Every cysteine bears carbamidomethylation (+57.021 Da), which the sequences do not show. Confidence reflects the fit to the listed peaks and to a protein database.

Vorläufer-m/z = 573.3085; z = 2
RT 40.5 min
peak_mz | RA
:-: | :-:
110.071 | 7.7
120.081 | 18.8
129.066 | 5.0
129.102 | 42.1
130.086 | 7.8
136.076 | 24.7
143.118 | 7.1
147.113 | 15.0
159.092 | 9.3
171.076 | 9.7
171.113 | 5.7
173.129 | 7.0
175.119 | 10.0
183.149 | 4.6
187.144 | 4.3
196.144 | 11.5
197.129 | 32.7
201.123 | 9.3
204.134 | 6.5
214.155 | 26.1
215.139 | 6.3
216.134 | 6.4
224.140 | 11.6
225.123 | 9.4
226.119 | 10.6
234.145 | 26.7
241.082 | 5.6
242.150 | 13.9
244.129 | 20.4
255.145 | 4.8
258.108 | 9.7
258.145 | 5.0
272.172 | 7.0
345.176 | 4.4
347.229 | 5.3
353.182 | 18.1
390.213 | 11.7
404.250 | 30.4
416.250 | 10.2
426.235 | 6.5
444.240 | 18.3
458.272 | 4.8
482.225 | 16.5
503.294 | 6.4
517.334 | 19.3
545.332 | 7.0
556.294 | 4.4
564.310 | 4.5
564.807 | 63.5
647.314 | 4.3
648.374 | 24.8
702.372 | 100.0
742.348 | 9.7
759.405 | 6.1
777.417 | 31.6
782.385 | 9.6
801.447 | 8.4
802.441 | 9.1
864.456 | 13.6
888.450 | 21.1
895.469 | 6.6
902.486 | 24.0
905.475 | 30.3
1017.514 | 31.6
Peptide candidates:
- KDTVPWFPR	confident, 99%
Molecular formula: C55H80N14O13
Error: -0.4 ppm
Share of listed intensity explained: 30%
Cleavages seen: 6 of 8
Protein match: Phenylalanine-4-hydroxylase (PAH, P00439)
Residues: 115-123
Observed mass: 1144.602 Da
Order not shown by the fragments: P5-F7
What each peak is: {"120.081": "imm F", "159.092": "imm W", "175.119": "y1+", "216.134": "a2+", "226.119": "b2-H2O+", "244.129": "b2+", "255.145": "y2-NH3+", "272.172": "y2+", "345.176": "b3+", "416.250": "a4+", "426.235": "b4-H2O+", "444.240": "b4+", "702.372": "y5+", "801.447": "y6+", "902.486": "y7+", "1017.514": "y8+"}
Apparently also in the isolation window: QLQEMLGLSK (2+, m/z 573.81): y1+ 147.113, y2+ 234.145, b2+ 242.150, y3+ 347.229, y4+ 404.250, y5+ 517.334, y6+ 648.374, y7+ 777.417, y8+ 905.475

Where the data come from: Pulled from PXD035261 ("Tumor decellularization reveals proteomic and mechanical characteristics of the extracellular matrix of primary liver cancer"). Sample organism: Homo sapiens. Enzyme: trypsin. Tandem mass spectra were obtained on Orbitrap Fusion Lumos by means of HCD fragmentation.